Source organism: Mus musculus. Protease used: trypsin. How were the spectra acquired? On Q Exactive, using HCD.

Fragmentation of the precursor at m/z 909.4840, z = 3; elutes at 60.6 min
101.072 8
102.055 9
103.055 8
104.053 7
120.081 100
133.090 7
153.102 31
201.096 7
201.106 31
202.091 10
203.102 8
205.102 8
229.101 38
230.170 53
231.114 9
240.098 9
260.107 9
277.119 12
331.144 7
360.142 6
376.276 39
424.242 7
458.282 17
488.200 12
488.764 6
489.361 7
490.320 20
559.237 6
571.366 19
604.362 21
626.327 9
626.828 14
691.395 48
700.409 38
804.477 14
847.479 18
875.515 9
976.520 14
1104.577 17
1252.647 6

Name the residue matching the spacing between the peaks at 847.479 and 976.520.
Gap of 129.041 observed, consistent with residue mass 129.043 for glutamate (E).

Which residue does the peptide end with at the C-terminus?
The residue is lysine (K).

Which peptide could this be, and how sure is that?
[TMT6plex]-K[Succinyl]IEFEQFLPMMQAISNNK[TMT6plex], 0.90

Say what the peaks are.
m/z 120.081: F immonium
m/z 230.170: cleaved tag
m/z 691.395: y4
m/z 376.276: y1
m/z 700.409: b3
m/z 229.101: int PM
m/z 201.106: int PM-CO
m/z 604.362: y3
m/z 490.320: y2
m/z 571.366: b2
m/z 847.479: b4
m/z 458.282: b1
m/z 1104.577: b6
m/z 804.477: y5
m/z 976.520: b5
m/z 488.200: int PMMQ
m/z 277.119: int EF
m/z 626.327: b7²⁺
m/z 260.107: int MQ
m/z 102.055: E immonium
m/z 875.515: y6
m/z 101.072: Q immonium
m/z 104.053: M immonium
m/z 424.242: b4²⁺
m/z 331.144: int MQA
m/z 360.142: int PMM
m/z 559.237: int PMMQA
m/z 488.764: b5²⁺

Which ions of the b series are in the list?
b1, b2, b3, b4, b5, b6 and b7.

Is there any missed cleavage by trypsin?
The peptide contains none.

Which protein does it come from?
Myosin light chain 1/3, skeletal muscle isoform (Myl1, P05977), residues 101 to 118.

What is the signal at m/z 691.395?
The m/z 691.395 peak is y4, meaning the last 4 residues (SNNK), charge 1+.